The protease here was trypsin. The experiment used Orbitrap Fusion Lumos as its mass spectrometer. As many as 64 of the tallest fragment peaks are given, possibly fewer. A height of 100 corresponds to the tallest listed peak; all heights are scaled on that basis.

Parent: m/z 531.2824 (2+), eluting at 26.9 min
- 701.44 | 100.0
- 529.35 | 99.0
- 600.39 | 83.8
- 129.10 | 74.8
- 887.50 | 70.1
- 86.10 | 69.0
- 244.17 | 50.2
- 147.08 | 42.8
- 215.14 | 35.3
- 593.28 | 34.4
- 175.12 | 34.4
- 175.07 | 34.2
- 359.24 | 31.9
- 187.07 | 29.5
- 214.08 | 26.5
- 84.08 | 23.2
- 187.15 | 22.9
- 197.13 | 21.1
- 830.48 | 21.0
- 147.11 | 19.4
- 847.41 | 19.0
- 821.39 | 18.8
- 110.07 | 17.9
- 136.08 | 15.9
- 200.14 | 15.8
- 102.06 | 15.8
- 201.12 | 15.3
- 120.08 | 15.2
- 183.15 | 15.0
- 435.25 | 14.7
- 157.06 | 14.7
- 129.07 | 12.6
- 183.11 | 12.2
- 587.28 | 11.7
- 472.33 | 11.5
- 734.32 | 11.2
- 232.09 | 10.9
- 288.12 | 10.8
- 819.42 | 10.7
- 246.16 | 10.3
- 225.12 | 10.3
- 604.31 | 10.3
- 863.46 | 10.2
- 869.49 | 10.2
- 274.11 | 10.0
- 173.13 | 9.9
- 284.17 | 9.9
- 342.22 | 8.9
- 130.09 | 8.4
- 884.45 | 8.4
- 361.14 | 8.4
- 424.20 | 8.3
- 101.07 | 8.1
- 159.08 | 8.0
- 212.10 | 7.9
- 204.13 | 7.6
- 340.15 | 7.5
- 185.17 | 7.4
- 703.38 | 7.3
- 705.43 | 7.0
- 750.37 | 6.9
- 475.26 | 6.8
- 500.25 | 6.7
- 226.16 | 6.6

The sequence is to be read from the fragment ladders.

The precursor's neutral mass is 1060.550 Da, given m/z 531.2824 and charge 2+.

The y ladder begins at 19.018 (water plus a proton) and is read from the C-terminus:
y1 175.12: +156.10 = R
y2 246.16: +71.04 = A
y3 359.24: +113.08 = L/I
y4 472.33: +113.09 = L/I
y5 529.35: +57.02 = G
y6 600.39: +71.04 = A
y7 701.44: +101.05 = T
y8 830.48: +129.04 = E
y9 887.50: +57.02 = G
The whole peptide (MH+) lies 174.06 above the last y ion, matching a gap consistent with S + S

With a proton (1.007) as the starting point, the b ladder from the N-terminus reads:
b2 175.07: +174.06 = a gap consistent with S + S
b3 232.09: +57.02 = G
b4 361.14: +129.05 = E

Result: [174.06]GETAGLLAR, incomplete where a mass is shown. Leu and Ile weigh the same, so both are written L.

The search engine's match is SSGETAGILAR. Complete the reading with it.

174.06: SS, 174.064 by calculation
Whole peptide: calculated 1060.551 Da, measured 1060.550.

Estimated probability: 99%
Peak assignments: 86.10 (L/I immonium); 101.07 (internal-AG-CO); 102.06 (E immonium); 129.07 (internal-AG); 147.08 (a2); 157.06 (b2-H2O); 159.08 (internal-GE-CO); 175.07 (b2); 175.12 (y1); 187.07 (internal-GE); 214.08 (b3-H2O); 232.09 (b3); 246.16 (y2); 274.11 (internal-SGE); 288.12 (internal-GET); 342.22 (y3-NH3); 359.24 (y3); 361.14 (b4); 435.25 (y9-H2O^2); 472.33 (y4); 529.35 (y5); 600.39 (y6); 701.44 (y7); 830.48 (y8); 869.49 (y9-H2O); 887.50 (y9)